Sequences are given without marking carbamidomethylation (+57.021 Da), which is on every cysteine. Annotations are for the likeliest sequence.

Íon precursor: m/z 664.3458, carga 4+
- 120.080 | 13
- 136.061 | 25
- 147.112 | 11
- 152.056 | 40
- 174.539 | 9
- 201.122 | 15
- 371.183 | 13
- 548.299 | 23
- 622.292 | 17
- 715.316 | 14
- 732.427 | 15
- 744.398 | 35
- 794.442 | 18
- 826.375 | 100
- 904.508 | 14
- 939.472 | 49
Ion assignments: 147.112 y(1) | 548.299 y(5) | 732.427 y(7) | 744.398 y(14)^2 | 622.292 b(5) | 826.375 b(7) | 939.472 b(8) | 201.122 TV internal | 120.080 Imm-F
Best match: [Carbamyl]-VIHDNFGIVEGLM[Oxidation]TTVHAITATQK
Chance of being right: 40%
Measured neutral mass: 2653.354 Da

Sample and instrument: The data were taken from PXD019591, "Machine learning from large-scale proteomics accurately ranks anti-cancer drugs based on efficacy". organism=Homo sapiens. Sample conditions: material: cancer cell line. Enzyme: trypsin. Instrument for these spectra: Q Exactive Plus.